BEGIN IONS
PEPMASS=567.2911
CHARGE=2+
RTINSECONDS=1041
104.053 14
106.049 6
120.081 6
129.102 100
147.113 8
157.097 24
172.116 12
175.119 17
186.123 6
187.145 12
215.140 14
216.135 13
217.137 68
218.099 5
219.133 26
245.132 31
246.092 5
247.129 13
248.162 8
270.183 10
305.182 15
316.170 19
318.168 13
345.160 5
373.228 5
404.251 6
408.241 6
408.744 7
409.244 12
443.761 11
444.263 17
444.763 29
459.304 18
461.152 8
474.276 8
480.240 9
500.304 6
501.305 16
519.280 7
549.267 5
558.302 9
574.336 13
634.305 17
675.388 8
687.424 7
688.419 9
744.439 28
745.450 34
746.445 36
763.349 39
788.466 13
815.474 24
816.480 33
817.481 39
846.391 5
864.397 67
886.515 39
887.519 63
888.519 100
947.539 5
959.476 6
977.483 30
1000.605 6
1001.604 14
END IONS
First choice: GVLTEDDVSKA [very strong]
Elemental formula: C47H80N12O20 | Mass error: +5.7 ppm | Bonds covered: 7 of 10 | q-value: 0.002 | Protein match: 5-formaminoimidazole-4-carboxamide-1-(beta)-D-ribofuranosyl 5'-monophosphate synthetase (purP, Q6LXH8) | Taxon: Methanococcus maripaludis | Observed mass: 1132.568 Da | Cleavage: one end was not made by the enzyme | Order taken from the database: G1-V2, S9-A11
What each peak is: y3+ (305.18) | y4+ (404.25) | y5+ (519.28) | y6+ (634.31) | y7+ (763.35) | y8+ (864.40) | y9+ (977.48) | b2+ (157.10) | b3+ (270.18) | y8-H2O+ (846.39) | y9-H2O+ (959.48) | y9-H2O++ (480.24) | a2+ (129.10) | internal TEDD (461.15)

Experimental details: The study covers Nitratidesulfovibrio vulgaris str. Hildenborough and Methanococcus maripaludis S2. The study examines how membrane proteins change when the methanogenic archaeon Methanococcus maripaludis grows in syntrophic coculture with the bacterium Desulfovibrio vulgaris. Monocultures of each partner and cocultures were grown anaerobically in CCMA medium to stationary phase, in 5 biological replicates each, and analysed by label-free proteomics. Sample details: treatment: monoculture; material: whole cells; medium: CCMA medium, anaerobic, 37 °C; time: stationary phase. The digestion used trypsin. MS2 spectra: HCD, acquired on Orbitrap Exploris 480.